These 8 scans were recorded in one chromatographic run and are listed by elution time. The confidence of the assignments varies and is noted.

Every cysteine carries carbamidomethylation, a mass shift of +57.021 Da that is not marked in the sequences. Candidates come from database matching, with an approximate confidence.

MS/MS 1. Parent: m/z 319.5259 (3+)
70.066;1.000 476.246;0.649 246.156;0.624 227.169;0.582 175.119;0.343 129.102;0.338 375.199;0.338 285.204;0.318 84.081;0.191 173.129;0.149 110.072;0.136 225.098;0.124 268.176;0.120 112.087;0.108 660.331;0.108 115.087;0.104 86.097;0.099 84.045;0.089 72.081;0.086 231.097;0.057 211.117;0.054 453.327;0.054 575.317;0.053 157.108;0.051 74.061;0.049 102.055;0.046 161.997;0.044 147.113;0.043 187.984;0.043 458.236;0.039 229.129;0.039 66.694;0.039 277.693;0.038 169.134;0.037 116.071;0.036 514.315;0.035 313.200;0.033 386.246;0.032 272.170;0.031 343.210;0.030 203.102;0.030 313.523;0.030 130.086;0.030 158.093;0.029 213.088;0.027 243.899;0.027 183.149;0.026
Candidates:
  KTRLDAPR | 80%
Fragment annotation:
* 70.066 = Imm-P
* 74.061 = Imm-T
* 84.081 = Imm-K-NH3
* 86.097 = Imm-L/I
* 112.087 = Imm-R-NH3
* 157.108 = y1-H2O
* 158.093 = y1-NH3
* 175.119 = y1
* 272.170 = y2
* 313.523 = parent-H2O+++
* 343.210 = y3
* 386.246 = b3
* 458.236 = y4

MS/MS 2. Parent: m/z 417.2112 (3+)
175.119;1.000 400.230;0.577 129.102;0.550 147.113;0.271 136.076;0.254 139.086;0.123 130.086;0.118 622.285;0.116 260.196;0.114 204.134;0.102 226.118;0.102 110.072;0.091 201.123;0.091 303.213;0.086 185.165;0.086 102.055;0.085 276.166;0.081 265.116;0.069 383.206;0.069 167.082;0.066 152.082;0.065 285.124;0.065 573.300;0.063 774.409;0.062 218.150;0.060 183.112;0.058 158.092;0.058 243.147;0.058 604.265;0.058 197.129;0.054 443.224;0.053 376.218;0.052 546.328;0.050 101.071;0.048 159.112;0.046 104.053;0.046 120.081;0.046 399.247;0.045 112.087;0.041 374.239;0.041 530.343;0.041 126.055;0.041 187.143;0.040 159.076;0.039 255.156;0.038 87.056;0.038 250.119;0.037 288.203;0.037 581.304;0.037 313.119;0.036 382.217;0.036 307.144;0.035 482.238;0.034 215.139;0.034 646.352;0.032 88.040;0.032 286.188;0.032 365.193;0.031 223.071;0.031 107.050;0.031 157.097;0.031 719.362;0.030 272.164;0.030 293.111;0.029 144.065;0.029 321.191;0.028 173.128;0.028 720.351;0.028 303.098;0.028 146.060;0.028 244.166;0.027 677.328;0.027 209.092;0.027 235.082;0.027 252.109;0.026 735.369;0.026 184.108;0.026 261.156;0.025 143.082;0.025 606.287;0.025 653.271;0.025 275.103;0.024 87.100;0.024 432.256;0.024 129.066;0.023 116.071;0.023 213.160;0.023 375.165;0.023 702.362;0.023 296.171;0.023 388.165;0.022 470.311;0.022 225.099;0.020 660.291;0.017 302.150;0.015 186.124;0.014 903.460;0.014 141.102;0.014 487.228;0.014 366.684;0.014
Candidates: not identified

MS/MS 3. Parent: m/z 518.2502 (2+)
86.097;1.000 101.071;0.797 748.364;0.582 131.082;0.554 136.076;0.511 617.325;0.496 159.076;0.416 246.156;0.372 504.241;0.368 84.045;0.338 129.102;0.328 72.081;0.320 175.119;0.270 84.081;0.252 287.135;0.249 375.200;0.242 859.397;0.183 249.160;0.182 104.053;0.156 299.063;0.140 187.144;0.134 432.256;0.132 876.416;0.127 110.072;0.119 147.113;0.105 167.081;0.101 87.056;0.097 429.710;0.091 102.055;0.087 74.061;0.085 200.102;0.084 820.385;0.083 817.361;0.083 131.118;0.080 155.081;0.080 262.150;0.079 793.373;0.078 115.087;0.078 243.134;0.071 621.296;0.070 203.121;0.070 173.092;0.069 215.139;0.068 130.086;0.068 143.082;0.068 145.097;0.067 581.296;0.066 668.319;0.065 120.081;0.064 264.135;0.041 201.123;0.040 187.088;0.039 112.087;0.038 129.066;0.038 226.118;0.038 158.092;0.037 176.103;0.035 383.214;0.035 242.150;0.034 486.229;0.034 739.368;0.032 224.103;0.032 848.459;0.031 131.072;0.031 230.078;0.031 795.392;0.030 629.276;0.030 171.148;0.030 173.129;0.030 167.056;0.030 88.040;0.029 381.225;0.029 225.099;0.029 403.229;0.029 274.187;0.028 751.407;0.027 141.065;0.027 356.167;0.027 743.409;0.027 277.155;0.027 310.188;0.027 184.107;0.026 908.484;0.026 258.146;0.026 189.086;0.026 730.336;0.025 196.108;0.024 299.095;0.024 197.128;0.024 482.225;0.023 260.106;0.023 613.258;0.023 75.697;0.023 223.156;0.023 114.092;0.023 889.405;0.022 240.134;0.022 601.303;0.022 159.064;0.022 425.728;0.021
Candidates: no reliable match

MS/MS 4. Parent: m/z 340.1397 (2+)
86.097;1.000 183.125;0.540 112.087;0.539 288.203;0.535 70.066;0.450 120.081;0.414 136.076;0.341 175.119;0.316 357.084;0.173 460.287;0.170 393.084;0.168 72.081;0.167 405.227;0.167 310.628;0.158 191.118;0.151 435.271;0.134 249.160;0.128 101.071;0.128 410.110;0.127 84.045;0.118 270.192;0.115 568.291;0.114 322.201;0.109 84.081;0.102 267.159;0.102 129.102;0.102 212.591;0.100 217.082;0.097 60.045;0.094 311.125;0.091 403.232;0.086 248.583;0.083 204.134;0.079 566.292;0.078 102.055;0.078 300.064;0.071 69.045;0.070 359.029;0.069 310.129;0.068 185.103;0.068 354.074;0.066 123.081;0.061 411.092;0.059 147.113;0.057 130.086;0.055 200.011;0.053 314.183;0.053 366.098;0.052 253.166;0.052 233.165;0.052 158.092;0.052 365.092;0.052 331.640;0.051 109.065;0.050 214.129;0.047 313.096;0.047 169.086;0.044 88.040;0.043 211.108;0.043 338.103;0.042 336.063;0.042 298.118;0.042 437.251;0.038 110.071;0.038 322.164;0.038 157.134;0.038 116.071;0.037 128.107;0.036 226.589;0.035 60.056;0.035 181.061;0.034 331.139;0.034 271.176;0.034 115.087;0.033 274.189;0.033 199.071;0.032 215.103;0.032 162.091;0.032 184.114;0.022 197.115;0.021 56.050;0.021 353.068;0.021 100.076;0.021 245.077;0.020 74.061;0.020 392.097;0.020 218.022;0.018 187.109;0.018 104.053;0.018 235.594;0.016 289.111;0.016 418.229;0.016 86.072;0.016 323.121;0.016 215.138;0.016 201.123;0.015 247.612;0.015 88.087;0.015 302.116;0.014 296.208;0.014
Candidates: unassigned

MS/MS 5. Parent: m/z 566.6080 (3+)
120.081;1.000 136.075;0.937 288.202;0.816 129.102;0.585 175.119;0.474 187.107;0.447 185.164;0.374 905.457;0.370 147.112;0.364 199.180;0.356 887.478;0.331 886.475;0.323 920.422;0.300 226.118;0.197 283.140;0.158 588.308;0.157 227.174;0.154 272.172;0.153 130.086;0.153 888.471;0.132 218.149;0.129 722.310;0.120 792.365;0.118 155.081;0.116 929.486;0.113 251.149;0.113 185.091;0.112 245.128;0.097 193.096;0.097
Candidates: none found

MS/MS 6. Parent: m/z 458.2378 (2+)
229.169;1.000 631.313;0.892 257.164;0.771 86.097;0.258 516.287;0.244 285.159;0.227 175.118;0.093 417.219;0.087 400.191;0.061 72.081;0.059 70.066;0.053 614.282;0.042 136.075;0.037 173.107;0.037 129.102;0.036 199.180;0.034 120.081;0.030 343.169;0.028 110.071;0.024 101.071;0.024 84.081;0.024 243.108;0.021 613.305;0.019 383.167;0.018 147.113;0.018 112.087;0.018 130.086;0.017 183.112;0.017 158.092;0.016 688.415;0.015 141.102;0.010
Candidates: unknown

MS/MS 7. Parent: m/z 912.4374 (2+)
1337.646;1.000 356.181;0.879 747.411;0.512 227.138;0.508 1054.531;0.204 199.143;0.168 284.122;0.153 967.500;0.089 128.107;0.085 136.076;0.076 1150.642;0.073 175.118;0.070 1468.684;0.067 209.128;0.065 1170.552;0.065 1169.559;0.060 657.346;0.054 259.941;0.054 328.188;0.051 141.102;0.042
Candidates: unassigned

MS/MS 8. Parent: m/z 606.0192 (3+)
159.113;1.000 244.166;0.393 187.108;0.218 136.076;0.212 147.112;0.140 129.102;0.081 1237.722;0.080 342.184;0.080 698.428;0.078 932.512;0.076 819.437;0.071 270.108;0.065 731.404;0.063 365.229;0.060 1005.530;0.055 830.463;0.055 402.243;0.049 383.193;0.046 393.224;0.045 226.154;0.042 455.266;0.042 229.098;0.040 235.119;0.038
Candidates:
  SVAAIHPSLEIPMLIPK | 90%
Fragment annotation:
* 129.102 = y1-H2O
* 147.112 = y1
* 159.113 = a2
* 187.108 = b2
* 226.154 = y2-H2O
* 235.119 = HP internal
* 244.166 = y2
* 342.184 = IPM internal
* 393.224 = AAIH internal
* 455.266 = IPML internal
* 698.428 = y6
* 1005.530 = b10
* 1237.722 = y11

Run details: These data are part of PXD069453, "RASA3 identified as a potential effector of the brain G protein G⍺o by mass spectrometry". Sampled organism(s): Mus musculus. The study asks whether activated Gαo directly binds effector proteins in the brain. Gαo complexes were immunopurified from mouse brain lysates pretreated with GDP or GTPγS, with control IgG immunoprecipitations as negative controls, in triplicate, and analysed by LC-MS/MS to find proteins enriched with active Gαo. Sample conditions: material: whole brain lysate immunoprecipitate; treatment: anti-Gαo IP, GDP; dose: 100 µM nucleotide; extract: gel plug in-gel tryptic digest. The digest was prepared with trypsin. MS/MS acquired on Q Exactive Plus.